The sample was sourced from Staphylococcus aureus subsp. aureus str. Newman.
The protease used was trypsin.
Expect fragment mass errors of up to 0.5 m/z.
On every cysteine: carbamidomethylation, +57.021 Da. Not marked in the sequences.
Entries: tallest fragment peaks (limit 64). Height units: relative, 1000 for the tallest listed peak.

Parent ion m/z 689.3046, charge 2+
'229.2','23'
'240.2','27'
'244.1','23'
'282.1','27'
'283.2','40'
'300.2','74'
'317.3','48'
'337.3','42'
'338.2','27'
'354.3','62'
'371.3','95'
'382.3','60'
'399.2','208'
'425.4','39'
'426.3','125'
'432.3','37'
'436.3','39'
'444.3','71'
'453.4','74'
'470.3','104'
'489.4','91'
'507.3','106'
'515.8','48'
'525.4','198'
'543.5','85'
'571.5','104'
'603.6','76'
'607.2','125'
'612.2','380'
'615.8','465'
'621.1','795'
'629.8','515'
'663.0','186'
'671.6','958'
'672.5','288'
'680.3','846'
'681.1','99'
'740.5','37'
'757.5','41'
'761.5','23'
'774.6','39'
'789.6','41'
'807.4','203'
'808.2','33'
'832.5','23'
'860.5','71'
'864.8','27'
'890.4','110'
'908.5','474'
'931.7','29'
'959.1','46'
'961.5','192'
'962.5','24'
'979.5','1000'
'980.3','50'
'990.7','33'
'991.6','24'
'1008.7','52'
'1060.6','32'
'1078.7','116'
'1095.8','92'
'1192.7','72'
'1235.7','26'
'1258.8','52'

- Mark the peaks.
  282.1 b3-H2O+, 300.2 b3+, 371.3 a4+, 382.3 b4-NH3+, 399.2 b4+, 453.4 b5-NH3+, 470.3 b5+, 489.4 y4-H2O+, 507.3 y4+, 571.5 b6+, 621.1 y5+ or b12-H2O++, 629.8 b12++, 680.3 p-H2O++, 740.5 b8-NH3+, 757.5 b8+, 807.4 y7+, 808.2 y7+ 13C, 890.4 y8-H2O+, 908.5 y8+, 961.5 y9-H2O+, 979.5 y9+, 990.7 b10-H2O+, 1008.7 b10+, 1060.6 y10-H2O+, 1078.7 y10+, 1095.8 b11+, 1192.7 y11+, 1258.8 b12+

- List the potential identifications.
  ANNVATDANHSYT
Certainty: high, 99%

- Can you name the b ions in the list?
  b3, b4, b5, b6, b8, b10, b11 and b12.

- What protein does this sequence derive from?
  UPF0478 protein SAV1739 (SAV1739, Q99TC5), residues 146 to 158.